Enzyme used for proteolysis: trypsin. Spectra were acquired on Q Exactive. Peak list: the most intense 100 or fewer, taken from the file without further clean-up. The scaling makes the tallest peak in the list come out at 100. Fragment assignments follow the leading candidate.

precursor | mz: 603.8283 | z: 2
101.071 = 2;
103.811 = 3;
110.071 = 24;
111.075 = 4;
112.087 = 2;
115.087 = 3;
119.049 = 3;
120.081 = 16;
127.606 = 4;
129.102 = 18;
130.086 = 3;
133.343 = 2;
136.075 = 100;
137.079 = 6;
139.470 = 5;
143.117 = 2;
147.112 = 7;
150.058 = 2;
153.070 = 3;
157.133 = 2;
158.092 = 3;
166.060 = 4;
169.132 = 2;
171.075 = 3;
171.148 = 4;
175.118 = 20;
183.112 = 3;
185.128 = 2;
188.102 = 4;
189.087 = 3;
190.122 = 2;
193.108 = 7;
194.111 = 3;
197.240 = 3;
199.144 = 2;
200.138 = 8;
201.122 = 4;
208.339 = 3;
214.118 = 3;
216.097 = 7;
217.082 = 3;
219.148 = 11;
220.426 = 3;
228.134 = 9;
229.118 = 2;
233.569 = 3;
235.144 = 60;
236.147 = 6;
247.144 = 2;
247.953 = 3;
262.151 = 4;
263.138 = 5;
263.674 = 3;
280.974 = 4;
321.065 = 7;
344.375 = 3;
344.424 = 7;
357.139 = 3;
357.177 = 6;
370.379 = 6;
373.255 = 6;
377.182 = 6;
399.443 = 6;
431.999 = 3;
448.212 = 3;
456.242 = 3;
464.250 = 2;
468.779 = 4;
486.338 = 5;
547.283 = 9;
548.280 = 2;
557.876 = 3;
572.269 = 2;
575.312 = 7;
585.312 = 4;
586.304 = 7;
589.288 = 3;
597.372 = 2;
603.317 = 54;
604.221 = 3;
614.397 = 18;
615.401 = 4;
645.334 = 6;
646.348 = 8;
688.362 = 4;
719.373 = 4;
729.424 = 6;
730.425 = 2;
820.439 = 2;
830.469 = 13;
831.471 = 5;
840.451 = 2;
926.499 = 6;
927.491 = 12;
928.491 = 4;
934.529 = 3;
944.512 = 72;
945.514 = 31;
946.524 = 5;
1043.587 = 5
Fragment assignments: 175.118 = y1 | 373.255 = y3 | 486.338 = y4 | 614.397 = y5 | 729.424 = y6 | 830.469 = y7 | 944.512 = y8 | 1043.587 = y9 | 263.138 = b2 | 377.182 = b3 | 158.092 = y1-NH3 | 597.372 = y5-NH3 | 926.499 = y8-H2O | 927.491 = y8-NH3 | 464.250 = y8-NH3²⁺ | 235.144 = a2 | 171.148 = int. VV-CO | 188.102 = int. NT-CO | 189.087 = int. TD-CO | 199.144 = int. VV | 214.118 = int. VN | 216.097 = int. NT | 217.082 = int. TD | 357.177 = int. DQL | 456.242 = int. DQLV | 101.071 = Imm-Q | 112.087 = Imm-R-NH3 | 136.075 = Imm-Y | 137.079 = Imm-Y M+1 | 236.147 = a2 M+1 | 615.401 = y5 M+1 | 730.425 = y6 M+1 | 831.471 = y7 M+1 | 928.491 = y8-NH3 M+1 | 945.514 = y8 M+1 | 946.524 = y8 M+2
ID: YVNTDQLVVR (99%)
Chemical formula: C53H87N15O17 | Calculated mass: 1205.6404 Da | Precursor mass error: +1.3 ppm | Matched intensity: 56% | Cleavages seen: 8 of 9 | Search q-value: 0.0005 | Peptide ends: one end was not made by the enzyme | Order taken from the database: none